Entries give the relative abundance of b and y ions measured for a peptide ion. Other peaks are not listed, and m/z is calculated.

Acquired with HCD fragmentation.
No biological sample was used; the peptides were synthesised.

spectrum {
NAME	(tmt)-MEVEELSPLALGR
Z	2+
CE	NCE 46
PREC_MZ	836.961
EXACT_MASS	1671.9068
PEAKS
175.119   63 y1
232.140   18 y2
345.224   12 y3
361.211   52 b1
416.262   15 y4
490.253   100 b2
529.346   4 y5
589.322   48 b3
626.398   23 y6
713.430   12 y7
718.364   73 b4
826.515   15 y8
847.407   92 b5
955.557   12 y9
960.491   24 b6
1047.523   17 b7
1084.600   5 y10
1183.668   8 y11
1312.711   4 y12
}

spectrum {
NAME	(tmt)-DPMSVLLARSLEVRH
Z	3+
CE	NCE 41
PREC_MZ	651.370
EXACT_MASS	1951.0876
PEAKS
156.077   100 y1
312.178   3 y2
345.197   85 b1
411.246   26 y3
442.250   6 b2
540.289   4 y4
573.290   10 b3
606.852   7 b9++
650.368   6 b10++
653.373   4 y5
660.322   34 b4
706.910   5 b11++
740.405   8 y6
759.391   41 b5
771.432   48 b12++
804.456   23 y14++
820.966   7 b13++
872.475   21 b6
}

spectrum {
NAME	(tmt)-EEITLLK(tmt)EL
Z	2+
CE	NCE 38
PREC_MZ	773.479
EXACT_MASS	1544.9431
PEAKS
359.213   69 b1
488.255   100 b2
601.339   45 b3
618.402   50 y3
643.410   51 b7++
702.387   49 b4
707.932   52 b8++
731.486   33 y4
815.471   45 b5
844.570   16 y5
928.555   31 b6
945.618   33 y6
1058.702   15 y7
1187.745   13 y8
}

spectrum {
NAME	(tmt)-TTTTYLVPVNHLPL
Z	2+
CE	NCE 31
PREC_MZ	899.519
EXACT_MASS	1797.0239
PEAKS
229.155   13 y2
331.218   3 b1
342.239   5 y3
432.266   2 b2
479.298   2 y4
533.313   10 b3
593.341   1 y5
634.361   6 b4
728.904   68 b11++
785.446   24 b12++
789.462   3 y7
797.424   17 b5
910.508   39 b6
1009.577   100 b7
1106.630   1 b8
1205.698   8 b9
1319.741   18 b10
}

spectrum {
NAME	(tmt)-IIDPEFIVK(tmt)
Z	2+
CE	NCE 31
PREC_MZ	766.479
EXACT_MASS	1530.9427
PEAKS
343.254   24 b1
376.276   17 y1
456.338   14 b2
475.344   12 y2
571.365   100 b3
588.428   6 y3
735.497   8 y4
797.461   5 b5
864.539   2 y5
944.529   5 b6
961.592   94 y6
1057.613   7 b7
1076.619   12 y7
1156.682   6 b8
1189.703   15 y8
}

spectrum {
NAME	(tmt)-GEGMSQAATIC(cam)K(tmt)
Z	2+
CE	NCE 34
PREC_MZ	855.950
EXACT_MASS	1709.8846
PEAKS
287.192   25 b1
376.276   50 y1
416.234   50 b2
473.256   25 b3
536.306   100 y2
604.296   25 b4
649.390   25 y3
691.328   25 b5
750.438   38 y4
819.387   50 b6
821.475   50 y5
890.424   50 b7
892.512   50 y6
961.461   38 b8
1020.571   12 y7
1062.509   38 b9
1107.603   25 y8
1175.593   25 b10
1295.665   25 y10
1335.623   12 b11
}

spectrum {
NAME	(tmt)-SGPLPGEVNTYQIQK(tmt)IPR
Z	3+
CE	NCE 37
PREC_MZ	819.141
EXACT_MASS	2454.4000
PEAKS
175.119   10 y1
272.172   36 y2
317.202   30 b1
371.760   4 y4++
374.224   31 b2
385.256   11 y3
435.790   4 y5++
471.276   7 b3
492.332   6 y6++
556.361   49 y7++
584.361   100 b4
637.893   6 y8++
681.413   1 b5
688.417   7 y9++
738.435   10 b6
742.514   8 y4
745.438   7 y10++
794.972   10 y11++
859.494   2 y12++
867.477   32 b7
870.572   13 y5
888.004   3 y13++
936.531   35 y14++
966.546   11 b8
983.656   11 y6
993.073   2 y15++
1036.083   4 b15++
1041.599   3 y16++
1070.110   5 y17++
1080.589   6 b9
1092.625   3 b16++
1111.715   11 y7
1141.151   6 b17++
1181.636   3 b10
1274.778   7 y8
1344.700   2 b11
1375.826   4 y9
1489.869   4 y10
1588.937   1 y11
1872.054   1 y14
}

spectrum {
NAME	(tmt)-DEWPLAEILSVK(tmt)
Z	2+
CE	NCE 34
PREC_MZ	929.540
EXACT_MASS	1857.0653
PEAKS
345.197   37 b1
376.276   61 y1
474.240   100 b2
475.344   22 y2
562.376   44 y3
599.884   1 y9++
660.319   77 b3
675.460   31 y4
692.924   2 y10++
757.372   11 b4
788.544   19 y5
870.456   19 b5
917.587   15 y6
941.493   15 b6
988.624   15 y7
1070.536   25 b7
1101.708   6 y8
1183.620   14 b8
1198.761   49 y9
1296.704   9 b9
1383.736   4 b10
1384.840   10 y10
1482.804   2 b11
1513.883   3 y11
}